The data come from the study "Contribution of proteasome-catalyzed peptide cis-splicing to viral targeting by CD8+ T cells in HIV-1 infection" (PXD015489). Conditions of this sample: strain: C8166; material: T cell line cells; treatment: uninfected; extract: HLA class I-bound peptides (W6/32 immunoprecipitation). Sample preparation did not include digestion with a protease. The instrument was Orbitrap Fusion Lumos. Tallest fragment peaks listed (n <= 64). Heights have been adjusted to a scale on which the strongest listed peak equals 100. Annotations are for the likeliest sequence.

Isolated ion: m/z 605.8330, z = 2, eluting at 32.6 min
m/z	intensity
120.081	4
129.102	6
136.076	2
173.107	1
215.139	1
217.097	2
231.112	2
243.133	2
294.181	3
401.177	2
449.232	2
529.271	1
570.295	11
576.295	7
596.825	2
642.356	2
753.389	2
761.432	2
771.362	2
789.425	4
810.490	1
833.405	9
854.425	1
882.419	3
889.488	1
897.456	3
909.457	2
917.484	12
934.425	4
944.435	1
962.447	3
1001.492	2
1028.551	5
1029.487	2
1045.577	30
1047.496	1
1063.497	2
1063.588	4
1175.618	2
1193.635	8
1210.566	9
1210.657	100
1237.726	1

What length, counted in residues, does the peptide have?
Peptide length = 9 residues.

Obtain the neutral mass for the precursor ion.
M = (m/z − 1.00728) × 2 = 1209.651 Da.

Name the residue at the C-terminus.
Phenylalanine, i.e. F.

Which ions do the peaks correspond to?
294.181: y2
810.490: y6
401.177: b3
529.271: b4
642.356: b5
789.425: b6
917.484: b7
1045.577: b8
1028.551: b8-NH3
761.432: a6
889.488: a7
596.825: prec-H2O++
1210.657: prec
120.081: Imm-F

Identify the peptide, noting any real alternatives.
1. REDKIFQKF	probable
Further peaks fit a co-eluting peptide: FTEPNRHFY [z=2] - y6 833.405, b7 882.419, y7 962.447, b8 1029.487, y8 1063.497